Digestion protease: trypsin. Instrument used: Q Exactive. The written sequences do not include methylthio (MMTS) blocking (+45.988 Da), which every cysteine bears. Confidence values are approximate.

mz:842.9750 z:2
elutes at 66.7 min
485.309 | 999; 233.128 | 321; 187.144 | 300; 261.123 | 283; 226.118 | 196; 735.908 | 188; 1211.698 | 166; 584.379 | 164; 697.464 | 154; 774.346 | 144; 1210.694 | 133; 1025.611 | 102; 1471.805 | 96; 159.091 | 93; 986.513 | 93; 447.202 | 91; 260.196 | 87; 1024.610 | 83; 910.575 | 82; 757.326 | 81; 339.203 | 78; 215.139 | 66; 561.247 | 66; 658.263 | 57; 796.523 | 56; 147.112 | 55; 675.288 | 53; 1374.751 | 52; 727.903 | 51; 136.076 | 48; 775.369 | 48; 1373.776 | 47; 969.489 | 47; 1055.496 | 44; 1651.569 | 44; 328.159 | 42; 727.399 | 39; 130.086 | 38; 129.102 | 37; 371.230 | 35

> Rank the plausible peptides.
TLPYWNNVIVPQLK
Reliability: confident, 99%

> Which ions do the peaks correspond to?
y1 147.112
y2 260.196
y4 485.309
y5 584.379
y6 697.464
y7 796.523
y8 910.575
y9 1024.610
y10 1210.694
y11 1373.776
y12++ 735.908
b2 215.139
b6 775.369
y1-H2O 129.102
y1-NH3 130.086
y3-NH3 371.230
y12-NH3++ 727.399
a2 187.144
internal-PQ 226.118
internal-PY-CO 233.128
internal-PY 261.123
internal-NNV 328.159
internal-PQL 339.203
internal-PYW 447.202
internal-PYWN 561.247
internal-PYWNN 675.288
Imm-Y 136.076
Imm-W 159.091
y12-NH3++ isotope 727.903
y9 isotope 1025.611
y10 isotope 1211.698

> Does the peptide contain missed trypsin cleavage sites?
Zero missed sites.

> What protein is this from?
Phosphoglycerate mutase 1-like (LOC113467713, A0A3Q0IYV4), residues 39 to 52 (not unique: other genes encoding it, 1).

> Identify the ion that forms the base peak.
Peak at m/z 485.309, assigned y4: the last 4 residues (PQLK), charge 1+.

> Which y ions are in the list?
y1, y2, y4, y5, y6, y7, y8, y9, y10, y11 and y12.